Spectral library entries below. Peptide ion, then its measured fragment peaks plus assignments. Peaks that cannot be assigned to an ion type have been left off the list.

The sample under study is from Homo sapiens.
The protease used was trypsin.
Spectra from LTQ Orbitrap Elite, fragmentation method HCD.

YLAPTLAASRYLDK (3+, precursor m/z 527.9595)
(129.102 9) "y1-H2O"
(130.086 6) "y1-NH3"
(136.075 100) "imm. Y"
(141.102 8) "int. AP-CO"
(147.112 9) "y1"
(169.097 8) "int. AP"
(171.113 9) "int. PT-CO"
(181.097 8) "int. PT-H2O"
(199.108 11) "int. PT"
(249.160 65) "a2"
(252.133 5) "int. APT-H2O"
(262.140 7) "y2"
(270.145 8) "int. APT"
(277.155 31) "b2"
(294.180 6) "int. PTL-H2O"
(312.191 4) "int. PTL"
(383.229 5) "int. LAPT"
(412.231 7) "y11 3+"
(462.250 3) "y8 2+"
(518.791 8) "y9 2+"
(560.308 3) "y10-H2O 2+"
(569.315 12) "y10 2+"
(608.835 3) "y11-H2O 2+"
(617.843 35) "y11 2+"
(653.360 20) "y12 2+"
(781.420 7) "y6"
(852.457 20) "y7"
(923.494 30) "y8"
(1036.577 17) "y9"
(1137.627 17) "y10"
Posterior probability: 0.99

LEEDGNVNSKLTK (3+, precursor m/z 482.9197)
(129.102 36) "y1-H2O"
(130.086 18) "y1-NH3"
(147.112 31) "y1"
(172.071 11) "int. GN"
(215.139 100) "a2"
(243.134 37) "b2"
(248.160 30) "y2"
(287.097 10) "int. DGN"
(361.245 19) "y3"
(443.257 9) "y8-H2O 2+"
(480.777 16) "y9 2+"
(489.339 10) "y4"
(538.289 16) "y10 2+"
(576.371 27) "y5"
(593.808 14) "y11-H2O 2+"
(602.812 12) "y11 2+"
(658.334 12) "y12-H2O 2+"
(658.823 10) "y12-NH3 2+"
(690.413 63) "y6"
(789.482 34) "y7"
(903.527 7) "y8"
(943.518 8) "y9-NH3"
(960.545 15) "y9"
(1075.569 14) "y10"
Posterior probability: 0.99

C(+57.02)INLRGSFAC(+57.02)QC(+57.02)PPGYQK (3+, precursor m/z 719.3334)
(120.081 13) "imm. F"
(129.102 5) "y1-H2O"
(133.043 35) "a1"
(147.113 6) "y1"
(246.127 41) "a2"
(258.144 5) "y2-NH3"
(274.121 9) "b2"
(275.171 5) "y2"
(289.097 11) "int. C(+57.02)Q"
(345.185 11) "y6 2+"
(388.162 4) "b3"
(415.198 5) "int. PPGY"
(446.202 5) "int. PGYQ"
(543.255 5) "int. PPGYQ"
(592.310 30) "y5"
(657.351 5) "b5"
(672.341 4) "y6-NH3"
(689.361 100) "y6"
(801.403 9) "b7"
(849.391 18) "y7"
(920.477 8) "a8"
(948.470 14) "b8"
(960.430 8) "y8-NH3"
(991.515 12) "a9"
(1019.509 31) "b9"
(1137.482 5) "y9"
(1151.540 6) "a10"
(1179.536 10) "b10"
(1279.602 5) "a11"
(1307.586 8) "b11"
Posterior probability: 0.99